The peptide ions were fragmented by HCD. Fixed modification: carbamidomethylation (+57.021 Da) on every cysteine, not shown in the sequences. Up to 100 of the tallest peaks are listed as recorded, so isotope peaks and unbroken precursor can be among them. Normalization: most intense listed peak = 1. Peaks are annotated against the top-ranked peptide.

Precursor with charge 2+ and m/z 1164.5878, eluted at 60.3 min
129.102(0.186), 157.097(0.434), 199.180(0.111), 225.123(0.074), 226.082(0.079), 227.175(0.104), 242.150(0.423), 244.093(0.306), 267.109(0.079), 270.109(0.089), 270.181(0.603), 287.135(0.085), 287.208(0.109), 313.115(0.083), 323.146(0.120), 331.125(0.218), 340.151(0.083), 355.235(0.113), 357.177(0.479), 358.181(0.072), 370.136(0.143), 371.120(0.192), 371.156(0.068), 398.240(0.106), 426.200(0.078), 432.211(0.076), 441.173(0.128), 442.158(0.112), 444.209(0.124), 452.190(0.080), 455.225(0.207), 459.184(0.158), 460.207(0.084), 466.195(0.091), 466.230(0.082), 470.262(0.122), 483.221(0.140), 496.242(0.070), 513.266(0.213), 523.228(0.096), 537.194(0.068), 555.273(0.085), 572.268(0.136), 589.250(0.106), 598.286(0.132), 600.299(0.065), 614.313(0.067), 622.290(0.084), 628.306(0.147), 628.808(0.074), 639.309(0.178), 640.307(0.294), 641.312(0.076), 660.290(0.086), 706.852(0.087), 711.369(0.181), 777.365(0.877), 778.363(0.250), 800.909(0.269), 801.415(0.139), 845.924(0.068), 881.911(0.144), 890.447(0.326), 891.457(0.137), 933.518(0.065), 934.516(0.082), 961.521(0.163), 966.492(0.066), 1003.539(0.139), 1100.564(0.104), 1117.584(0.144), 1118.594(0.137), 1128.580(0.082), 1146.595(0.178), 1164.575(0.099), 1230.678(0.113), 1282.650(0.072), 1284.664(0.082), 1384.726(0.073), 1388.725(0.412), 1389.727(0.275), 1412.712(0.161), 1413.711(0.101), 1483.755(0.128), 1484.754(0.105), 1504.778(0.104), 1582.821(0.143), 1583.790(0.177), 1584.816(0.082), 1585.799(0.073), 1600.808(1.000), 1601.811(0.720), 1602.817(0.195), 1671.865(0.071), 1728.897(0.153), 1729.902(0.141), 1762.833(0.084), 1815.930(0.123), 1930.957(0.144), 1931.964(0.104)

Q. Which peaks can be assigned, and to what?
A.
- 455.225: y4
- 640.307: y6 +GQ
- 777.365: y7 +H
- 890.447: y8 +I
- 1003.539: y9 +I
- 1117.584: y10 +N
- 1230.678: y11 +L
- 1388.725: y13 +GT
- 1600.808: y15 +PD
- 800.909: y15(2+)
- 1671.865: y16 +A
- 1728.897: y17 +G
- 1815.930: y18 +S
- 1930.957: y19 +D
- 157.097: b1 +(+43.01)-L
- 270.181: b2 +L
- 398.240: b3 +Q
- 513.266: b4 +D
- 600.299: b5 +S
- 622.290: y6-H2O
- 1100.564: y10-NH3
- 1582.821: y15-H2O
- 1583.790: y15-NH3
- 496.242: b4-NH3
- 639.309: b6-H2O
- 129.102: a1
- 199.180: internal-II-CO
- 227.175: internal-II
- 242.150: internal-LQ
- 244.093: internal-QD
- 267.109: internal-HE
- 270.109: internal-PDG
- 313.115: internal-QDS-H2O
- 323.146: internal-HGQ
- 331.125: internal-QDS
- 357.177: internal-LQD
- 371.156: internal-PDGT
- 444.209: internal-LQDS
- 452.190: internal-GQHE
- 460.207: internal-HGQH
- 598.286: internal-PDGTLN
- 358.181: internal-LQD 13C
- 641.312: y6 13C
- 778.363: y7 13C
- 801.415: y15(2+) 13C
- 891.457: y8 13C
- 1118.594: y10 13C
- 1389.727: y13 13C
- 1601.811: y15 13C
- 1602.817: y15 13C2
- 1729.902: y17 13C
- 1931.964: y19 13C

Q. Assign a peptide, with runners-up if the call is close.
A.
#1 (+43.01)-LLQDSGAPDGTLNIIHGQHEAV (99%)

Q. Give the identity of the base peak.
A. At m/z 1600.808 the ion is y15, which denotes the last 15 residues (PDGTLNIIHGQHEAV), charge 1+.